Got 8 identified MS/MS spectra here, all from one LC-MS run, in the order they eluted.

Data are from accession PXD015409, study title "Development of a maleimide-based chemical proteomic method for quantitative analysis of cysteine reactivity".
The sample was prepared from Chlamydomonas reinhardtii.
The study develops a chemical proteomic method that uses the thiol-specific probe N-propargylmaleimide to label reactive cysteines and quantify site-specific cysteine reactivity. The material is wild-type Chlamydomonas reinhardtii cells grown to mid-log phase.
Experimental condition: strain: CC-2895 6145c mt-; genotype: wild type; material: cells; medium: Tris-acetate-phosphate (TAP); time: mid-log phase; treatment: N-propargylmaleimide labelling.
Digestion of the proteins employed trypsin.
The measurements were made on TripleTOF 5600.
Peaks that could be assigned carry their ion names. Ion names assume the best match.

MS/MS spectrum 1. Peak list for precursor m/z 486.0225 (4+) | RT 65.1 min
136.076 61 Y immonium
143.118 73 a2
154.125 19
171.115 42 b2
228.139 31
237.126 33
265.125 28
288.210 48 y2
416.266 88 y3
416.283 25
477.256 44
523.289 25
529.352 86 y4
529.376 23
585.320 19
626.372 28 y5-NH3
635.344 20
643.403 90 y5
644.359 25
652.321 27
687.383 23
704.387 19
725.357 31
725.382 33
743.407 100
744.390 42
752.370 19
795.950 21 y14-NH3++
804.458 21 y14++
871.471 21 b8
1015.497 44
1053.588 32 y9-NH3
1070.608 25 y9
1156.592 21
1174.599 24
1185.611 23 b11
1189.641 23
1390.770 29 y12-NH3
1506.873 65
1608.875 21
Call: AVYTVSLHGEQLNLQLR
Reliability: 90%
Molecular formula: C86H141N25O26
Share of listed intensity explained: 47%
Backbone bonds with an ion: 8 of 16
Measured neutral mass: 1940.061 Da
Order not shown by the fragments: A1-V2, T4-H8, G9-Q11, L16-R17

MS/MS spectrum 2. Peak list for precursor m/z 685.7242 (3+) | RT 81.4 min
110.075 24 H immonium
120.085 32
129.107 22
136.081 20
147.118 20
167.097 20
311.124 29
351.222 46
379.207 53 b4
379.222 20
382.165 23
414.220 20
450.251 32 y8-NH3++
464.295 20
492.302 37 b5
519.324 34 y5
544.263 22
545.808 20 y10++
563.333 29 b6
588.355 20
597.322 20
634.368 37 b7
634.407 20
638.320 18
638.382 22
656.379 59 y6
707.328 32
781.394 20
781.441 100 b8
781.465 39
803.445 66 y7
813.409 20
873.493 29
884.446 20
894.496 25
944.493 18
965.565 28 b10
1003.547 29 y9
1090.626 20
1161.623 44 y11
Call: LAGHLAAFLASSLFHTSAIK
Reliability: 99%
Molecular formula: C96H151N25O25
Share of listed intensity explained: 49%
Backbone bonds with an ion: 11 of 19
Measured neutral mass: 2054.151 Da
Order not shown by the fragments: L1-H4, S12-L13, T16-K20

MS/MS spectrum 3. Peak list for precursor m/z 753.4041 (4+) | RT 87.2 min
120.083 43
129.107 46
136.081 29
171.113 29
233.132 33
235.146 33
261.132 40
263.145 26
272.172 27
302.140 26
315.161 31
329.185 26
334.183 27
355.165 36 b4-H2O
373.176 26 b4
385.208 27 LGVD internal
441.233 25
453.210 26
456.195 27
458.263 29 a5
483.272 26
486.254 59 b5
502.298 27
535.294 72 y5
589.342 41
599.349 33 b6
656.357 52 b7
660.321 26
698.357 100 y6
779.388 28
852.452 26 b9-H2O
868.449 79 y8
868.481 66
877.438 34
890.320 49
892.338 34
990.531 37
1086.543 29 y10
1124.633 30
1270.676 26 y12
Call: VDTGILGVDPATAAAKPYIASMGIYVMSAK
Reliability: 90%
Molecular formula: C135H220N32O41S2
Share of listed intensity explained: 40%
Backbone bonds with an ion: 9 of 29
Measured neutral mass: 3009.587 Da
Order not shown by the fragments: V1-G4, V8-Y18, I19-A20, S21-M22, G23-I24, V26-K30

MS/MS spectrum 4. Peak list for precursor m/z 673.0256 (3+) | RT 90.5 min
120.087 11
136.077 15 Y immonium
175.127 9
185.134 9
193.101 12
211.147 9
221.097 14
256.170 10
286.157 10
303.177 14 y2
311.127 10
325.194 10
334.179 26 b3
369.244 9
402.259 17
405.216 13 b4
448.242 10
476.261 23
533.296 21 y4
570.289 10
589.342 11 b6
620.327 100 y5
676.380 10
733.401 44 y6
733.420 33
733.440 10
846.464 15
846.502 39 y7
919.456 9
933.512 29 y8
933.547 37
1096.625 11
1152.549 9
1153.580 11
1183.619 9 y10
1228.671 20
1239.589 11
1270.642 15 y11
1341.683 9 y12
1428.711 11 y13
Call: GYLAALSASSYSLISMVQR
Reliability: 99%
Molecular formula: C89H145N23O28S
Share of listed intensity explained: 51%
Backbone bonds with an ion: 12 of 18
Measured neutral mass: 2016.055 Da
Order not shown by the fragments: G1-L3, A5-L6, S10-Y11, M16-V17, Q18-R19

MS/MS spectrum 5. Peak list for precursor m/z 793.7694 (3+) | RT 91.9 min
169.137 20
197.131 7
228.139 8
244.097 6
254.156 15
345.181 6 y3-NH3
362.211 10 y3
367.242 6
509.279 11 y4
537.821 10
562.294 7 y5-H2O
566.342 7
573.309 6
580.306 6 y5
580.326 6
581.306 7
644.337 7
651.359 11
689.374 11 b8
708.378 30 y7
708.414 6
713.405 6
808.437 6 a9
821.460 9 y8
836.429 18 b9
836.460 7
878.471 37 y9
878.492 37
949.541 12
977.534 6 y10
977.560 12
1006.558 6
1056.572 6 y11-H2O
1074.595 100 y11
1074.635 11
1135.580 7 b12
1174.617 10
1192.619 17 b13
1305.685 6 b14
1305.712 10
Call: AGVLGGYAFIGEGIPVGLGAAFQSK
Reliability: 99%
Molecular formula: C111H171N27O31
Share of listed intensity explained: 56%
Backbone bonds with an ion: 12 of 24
Measured neutral mass: 2378.286 Da
Order not shown by the fragments: A1-A8, I10-E12, G19-A20, Q23-K25

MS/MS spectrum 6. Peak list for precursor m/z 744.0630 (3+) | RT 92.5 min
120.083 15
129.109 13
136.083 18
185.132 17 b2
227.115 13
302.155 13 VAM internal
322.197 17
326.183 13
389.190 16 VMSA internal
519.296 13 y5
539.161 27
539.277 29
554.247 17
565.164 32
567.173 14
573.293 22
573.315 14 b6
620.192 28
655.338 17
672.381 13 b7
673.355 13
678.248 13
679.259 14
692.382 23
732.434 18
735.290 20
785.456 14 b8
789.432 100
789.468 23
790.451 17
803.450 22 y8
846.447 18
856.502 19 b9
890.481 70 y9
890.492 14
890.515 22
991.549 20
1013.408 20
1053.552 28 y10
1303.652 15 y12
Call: ALVMSAVLAASYYSANVAMVAK
Reliability: 90%
Molecular formula: C100H164N24O29S2
Share of listed intensity explained: 29%
Backbone bonds with an ion: 10 of 21
Measured neutral mass: 2229.167 Da
Order not shown by the fragments: A1-L2, V3-A6, S11-Y12, A15-V17, A18-K22

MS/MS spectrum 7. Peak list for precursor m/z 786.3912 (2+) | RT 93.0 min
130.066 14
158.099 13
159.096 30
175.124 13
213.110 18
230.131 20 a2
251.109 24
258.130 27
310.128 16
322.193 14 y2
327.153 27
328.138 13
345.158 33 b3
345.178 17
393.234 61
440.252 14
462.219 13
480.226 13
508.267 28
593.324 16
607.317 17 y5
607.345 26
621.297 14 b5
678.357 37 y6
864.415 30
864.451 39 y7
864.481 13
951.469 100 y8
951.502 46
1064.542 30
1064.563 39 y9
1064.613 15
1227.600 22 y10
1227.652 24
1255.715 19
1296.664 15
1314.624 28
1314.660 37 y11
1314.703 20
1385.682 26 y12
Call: WASYLSWAVDAFR
Reliability: 99%
Molecular formula: C76H102N18O19
Share of listed intensity explained: 39%
Backbone bonds with an ion: 9 of 12
Measured neutral mass: 1570.768 Da
Order not shown by the fragments: V9-A11, F12-R13

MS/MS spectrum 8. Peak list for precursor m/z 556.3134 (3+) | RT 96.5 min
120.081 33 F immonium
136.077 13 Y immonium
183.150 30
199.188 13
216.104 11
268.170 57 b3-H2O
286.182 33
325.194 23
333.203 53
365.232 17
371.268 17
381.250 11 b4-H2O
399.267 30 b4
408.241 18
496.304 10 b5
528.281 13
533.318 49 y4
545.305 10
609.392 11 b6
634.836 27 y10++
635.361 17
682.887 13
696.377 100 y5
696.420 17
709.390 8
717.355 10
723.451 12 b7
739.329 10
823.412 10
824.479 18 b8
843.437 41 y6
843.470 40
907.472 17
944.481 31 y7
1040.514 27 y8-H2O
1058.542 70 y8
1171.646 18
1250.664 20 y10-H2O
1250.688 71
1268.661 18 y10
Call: ATLIPLNTFYSLWK
Reliability: 99%
Molecular formula: C82H123N17O20
Share of listed intensity explained: 55%
Backbone bonds with an ion: 7 of 13
Measured neutral mass: 1665.918 Da
Order not shown by the fragments: A1-I4, S11-K14